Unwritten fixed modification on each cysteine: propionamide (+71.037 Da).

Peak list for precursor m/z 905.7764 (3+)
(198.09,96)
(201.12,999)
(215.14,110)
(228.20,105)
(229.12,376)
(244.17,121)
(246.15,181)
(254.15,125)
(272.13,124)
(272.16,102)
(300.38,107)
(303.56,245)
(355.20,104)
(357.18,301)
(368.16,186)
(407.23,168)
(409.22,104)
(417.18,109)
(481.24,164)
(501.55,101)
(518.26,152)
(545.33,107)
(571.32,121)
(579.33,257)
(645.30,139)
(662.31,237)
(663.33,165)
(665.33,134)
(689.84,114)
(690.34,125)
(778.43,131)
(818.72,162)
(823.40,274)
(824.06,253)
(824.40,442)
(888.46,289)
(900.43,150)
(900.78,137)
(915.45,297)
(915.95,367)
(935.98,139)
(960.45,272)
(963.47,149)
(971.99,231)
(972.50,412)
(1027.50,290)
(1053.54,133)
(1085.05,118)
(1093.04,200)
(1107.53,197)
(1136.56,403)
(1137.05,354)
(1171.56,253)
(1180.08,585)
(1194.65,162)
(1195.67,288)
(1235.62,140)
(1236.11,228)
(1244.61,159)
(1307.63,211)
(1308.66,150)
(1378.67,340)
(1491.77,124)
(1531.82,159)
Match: DLQSSNQLSNHIASLFHEDQIYR
Confidence: 99%
Other candidates: none
Mods: none
Chemical formula: C117H179N35O40
Cleavages seen: 13 of 22
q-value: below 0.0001
Residues the ladder does not order: D1-L2, N6-Q7, S9-H11, S14-L15, E18-D19, Q20-R23
Interpreted peaks: 579.33 [y4] | 823.40 [y6] | 960.45 [y7] | 1107.53 [y8] | 1307.63 [y10] | 1378.67 [y11] | 689.84 [y11^2] | 1491.77 [y12] | 915.45 [y15^2] | 971.99 [y16^2] | 1093.04 [y18^2] | 1136.56 [y19^2] | 1180.08 [y20^2] | 229.12 [b2] | 357.18 [b3] | 963.47 [y16-NH3^2] | 1027.50 [y17-NH3^2] | 1171.56 [y20-NH3^2] | 201.12 [a2] | 254.15 [int(IAS-H2O)] | 272.16 [int(IAS)] | 417.18 [int(QSSN)] | 915.95 [y15^2 13C] | 972.50 [y16^2 13C]

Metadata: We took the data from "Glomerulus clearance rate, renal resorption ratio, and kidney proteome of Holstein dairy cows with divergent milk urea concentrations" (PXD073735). Sample species: Bos taurus. Sample details: strain: German Holstein; material: kidney cortex and medulla; medium: total mixed ration, 15% crude protein. For digestion, trypsin was used. MS/MS acquired on Q Exactive HF.